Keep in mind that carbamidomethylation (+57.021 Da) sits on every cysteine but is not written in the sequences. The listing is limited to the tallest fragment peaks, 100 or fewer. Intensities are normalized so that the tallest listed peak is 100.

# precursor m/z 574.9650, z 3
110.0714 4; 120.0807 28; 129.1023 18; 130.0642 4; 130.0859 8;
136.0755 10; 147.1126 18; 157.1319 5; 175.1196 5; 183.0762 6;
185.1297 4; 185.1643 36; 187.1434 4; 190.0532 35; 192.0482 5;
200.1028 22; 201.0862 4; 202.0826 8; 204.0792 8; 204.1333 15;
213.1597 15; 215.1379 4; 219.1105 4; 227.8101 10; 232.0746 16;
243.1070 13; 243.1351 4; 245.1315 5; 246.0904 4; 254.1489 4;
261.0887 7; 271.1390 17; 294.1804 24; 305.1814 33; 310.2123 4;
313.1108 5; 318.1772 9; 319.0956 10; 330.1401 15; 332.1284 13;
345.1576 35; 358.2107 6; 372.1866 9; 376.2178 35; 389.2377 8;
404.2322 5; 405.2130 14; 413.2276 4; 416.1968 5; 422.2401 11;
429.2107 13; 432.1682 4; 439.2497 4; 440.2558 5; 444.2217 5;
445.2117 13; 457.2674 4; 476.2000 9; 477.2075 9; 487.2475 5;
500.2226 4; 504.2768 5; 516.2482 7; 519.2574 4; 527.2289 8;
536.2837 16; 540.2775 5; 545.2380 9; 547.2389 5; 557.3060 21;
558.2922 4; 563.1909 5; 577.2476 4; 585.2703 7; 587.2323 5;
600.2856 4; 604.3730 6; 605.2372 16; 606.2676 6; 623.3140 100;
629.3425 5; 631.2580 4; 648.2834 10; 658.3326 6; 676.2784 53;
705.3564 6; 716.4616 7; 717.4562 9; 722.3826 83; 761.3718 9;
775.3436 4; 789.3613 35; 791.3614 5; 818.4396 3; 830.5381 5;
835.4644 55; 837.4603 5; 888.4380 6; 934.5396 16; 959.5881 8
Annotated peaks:
| m/z | ion |
|---|---|
| 147.1126 | y1+ |
| 294.1804 | y2+ |
| 422.2401 | y3+ |
| 536.2837 | y4+ |
| 623.3140 | y5+ |
| 722.3826 | y6+ |
| 835.4644 | y7+ |
| 934.5396 | y8+ |
| 232.0746 | b2+ |
| 345.1576 | b3+ |
| 476.2000 | b4+ |
| 605.2372 | b5+ |
| 676.2784 | b6+ |
| 789.3613 | b7+ |
| 888.4380 | b8+ |
| 129.1023 | y1-H2O+ |
| 130.0859 | y1-NH3+ |
| 405.2130 | y3-NH3+ |
| 519.2574 | y4-NH3+ |
| 705.3564 | y6-NH3+ |
| 818.4396 | y7-NH3+ |
| 587.2323 | b5-H2O+ |
| 204.0792 | a2+ |
| 577.2476 | a5+ |
| 648.2834 | a6+ |
| 761.3718 | a7+ |
| 157.1319 | int(AL-CO) |
| 183.0762 | int(EA-H2O) |
| 185.1297 | int(AL) |
| 185.1643 | int(LV-CO) |
| 201.0862 | int(EA) |
| 202.0826 | int(SN) |
| 213.1597 | int(LV) |
| 243.1070 | int(NQ) |
| 245.1315 | int(LM) |
| 261.0887 | int(ME) |
| 330.1401 | int(SNQ) |
| 332.1284 | int(MEA) |
| 429.2107 | int(VSNQ) |
| 445.2117 | int(ALME) |
| 477.2075 | int(SNQF) |
| 120.0807 | imm(F) |
Sequences that fit:
#1 CALMEALVLVSNQFK | 90%
Theoretical neutral mass: 1721.8844 Da
Precursor error: -6.5 ppm
Matched intensity: 63%
Cleavages seen: 13 of 14
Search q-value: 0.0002
From protein: Exportin-5 (Xpo5, Q924C1)
Position in protein: 646-660
Species: Mus musculus

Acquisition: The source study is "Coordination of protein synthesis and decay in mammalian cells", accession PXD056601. Origin (species): Mus musculus. The proteins had been digested by trypsin. Instrument used: Orbitrap Exploris 480. Fragmentation used: HCD.